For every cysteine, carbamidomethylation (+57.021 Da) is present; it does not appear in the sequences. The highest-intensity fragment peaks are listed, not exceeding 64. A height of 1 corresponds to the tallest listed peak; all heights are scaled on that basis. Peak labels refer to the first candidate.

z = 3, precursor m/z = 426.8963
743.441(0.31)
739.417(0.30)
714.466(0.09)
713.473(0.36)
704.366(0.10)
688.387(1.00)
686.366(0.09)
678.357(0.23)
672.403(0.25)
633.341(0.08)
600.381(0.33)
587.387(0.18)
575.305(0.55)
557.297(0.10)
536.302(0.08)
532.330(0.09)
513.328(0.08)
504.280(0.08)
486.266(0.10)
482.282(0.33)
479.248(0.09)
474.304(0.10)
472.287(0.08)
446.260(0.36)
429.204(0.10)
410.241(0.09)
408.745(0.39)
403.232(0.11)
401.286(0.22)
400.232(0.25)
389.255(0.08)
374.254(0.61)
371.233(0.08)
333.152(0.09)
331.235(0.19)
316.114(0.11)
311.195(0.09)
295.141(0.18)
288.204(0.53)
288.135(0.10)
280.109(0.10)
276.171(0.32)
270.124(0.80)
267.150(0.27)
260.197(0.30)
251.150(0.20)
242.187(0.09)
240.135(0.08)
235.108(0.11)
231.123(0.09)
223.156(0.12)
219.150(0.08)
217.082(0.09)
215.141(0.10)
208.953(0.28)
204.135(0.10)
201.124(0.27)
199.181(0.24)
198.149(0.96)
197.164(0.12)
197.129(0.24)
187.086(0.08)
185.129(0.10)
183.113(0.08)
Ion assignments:
y2-H2O	242.187
y2	260.197
a2	288.135
int EDA	316.114
y3	331.235
int FKI	389.255
y7-NH3²⁺	400.232
y7²⁺	408.745
y4	446.260
y8²⁺	482.282
y5-H2O	557.297
y5	575.305
b5-H2O	686.366
y6	688.387
Best hit: EWFKIEDAIK (prob. 0.99)
Modified residues: none
Mass error: +1.2 ppm
Explained intensity: 29%
Bond coverage: 7 of 9
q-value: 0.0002
Order not shown by the fragments: E1-W2, I9-K10

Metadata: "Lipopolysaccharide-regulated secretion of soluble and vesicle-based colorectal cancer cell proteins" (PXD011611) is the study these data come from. The sample analysed here came from Homo sapiens. The sample was digested using trypsin. Note that the data were acquired on Q Exactive with HCD fragmentation.